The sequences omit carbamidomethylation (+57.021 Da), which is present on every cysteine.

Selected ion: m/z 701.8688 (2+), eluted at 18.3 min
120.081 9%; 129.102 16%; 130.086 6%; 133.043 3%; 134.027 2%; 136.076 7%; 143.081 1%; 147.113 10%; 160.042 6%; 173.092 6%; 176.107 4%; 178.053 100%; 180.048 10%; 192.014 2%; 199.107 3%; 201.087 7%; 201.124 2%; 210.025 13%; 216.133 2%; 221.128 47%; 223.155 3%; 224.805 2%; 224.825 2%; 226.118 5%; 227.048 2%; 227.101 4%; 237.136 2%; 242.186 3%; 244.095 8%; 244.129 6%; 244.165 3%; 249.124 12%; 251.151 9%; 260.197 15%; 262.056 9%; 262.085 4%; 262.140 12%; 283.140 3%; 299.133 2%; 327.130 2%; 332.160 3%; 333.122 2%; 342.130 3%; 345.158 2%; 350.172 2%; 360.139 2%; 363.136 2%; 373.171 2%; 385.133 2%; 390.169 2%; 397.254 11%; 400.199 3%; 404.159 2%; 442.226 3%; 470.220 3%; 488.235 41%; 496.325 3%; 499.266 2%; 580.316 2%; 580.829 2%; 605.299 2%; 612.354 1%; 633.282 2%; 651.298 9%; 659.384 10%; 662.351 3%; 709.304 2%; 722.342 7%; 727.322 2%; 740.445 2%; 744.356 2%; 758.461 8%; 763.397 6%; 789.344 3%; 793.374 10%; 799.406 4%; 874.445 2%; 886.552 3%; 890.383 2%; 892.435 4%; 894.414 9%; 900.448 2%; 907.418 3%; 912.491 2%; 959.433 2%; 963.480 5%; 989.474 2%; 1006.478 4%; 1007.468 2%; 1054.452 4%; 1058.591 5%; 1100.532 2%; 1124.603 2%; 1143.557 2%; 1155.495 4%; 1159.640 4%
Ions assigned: y1 147.113, y2 260.197, y3 397.254, y4 496.325, y5 659.384, y6 758.461, y7 886.552, y9 1058.591, y10 1159.640, y10^2+ 580.316, b2 244.095, b7 744.356, b8 907.418, b9 1006.478, b10 1143.557, y1-H2O 129.102, y1-NH3 130.086, y2-H2O 242.186, b3-H2O 327.130, b7-NH3 727.322, b8-NH3 890.383, b9-NH3 989.474, imm. Y 136.076
Peptide call: [Carbamyl]-AETGDKVYVHLK [strong]
Molecular formula: C62H99N17O20; Share of listed intensity explained: 22%; From protein: Ceruloplasmin (CP, P00450); Protein positions: 99-110

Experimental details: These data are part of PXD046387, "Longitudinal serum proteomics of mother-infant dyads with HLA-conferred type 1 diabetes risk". The biological source of the sample is Homo sapiens. The sample: material: serum; clinical group: HLA-conferred type 1 diabetes risk; time: time of delivery. Digested with trypsin. These are HCD spectra acquired on Q Exactive HF.